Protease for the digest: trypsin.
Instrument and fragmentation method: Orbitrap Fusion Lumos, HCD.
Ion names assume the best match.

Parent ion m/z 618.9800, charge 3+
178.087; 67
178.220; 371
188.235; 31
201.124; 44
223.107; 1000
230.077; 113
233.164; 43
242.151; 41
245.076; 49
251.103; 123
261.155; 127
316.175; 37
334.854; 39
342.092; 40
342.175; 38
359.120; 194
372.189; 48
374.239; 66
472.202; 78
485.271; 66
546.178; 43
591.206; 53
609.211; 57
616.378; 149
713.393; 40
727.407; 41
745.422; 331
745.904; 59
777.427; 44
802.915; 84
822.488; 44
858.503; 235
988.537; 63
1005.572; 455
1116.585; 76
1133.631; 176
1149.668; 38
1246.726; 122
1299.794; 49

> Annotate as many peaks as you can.
- y2, 261.155
- y3, 374.239
- y4, 616.378
- y5, 745.422
- y6, 858.503
- y7, 1005.572
- y8, 1133.631
- y9, 1246.726
- y11(2+), 745.904
- y12(2+), 802.915
- b2, 251.103
- b5, 609.211
- y5-H2O, 727.407
- y7-NH3, 988.537
- b5-H2O, 591.206
- a2, 223.107
- internal ND, 230.077
- internal LQ, 242.151
- internal DE, 245.076
- internal NDE, 359.120
- internal EK(gg), 372.189
- internal NDEL, 472.202
- internal LEK(gg), 485.271

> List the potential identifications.
SYNDELQFLEK(gg)INK
P(correct): 0.99

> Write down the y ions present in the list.
y2, y3, y4, y5, y6, y7, y8, y9, y11 and y12.

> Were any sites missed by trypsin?
Missed sites: 0.

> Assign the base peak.
The ion a2 accounts for m/z 223.107: the first 2 residues (SY), charge 1+, minus CO.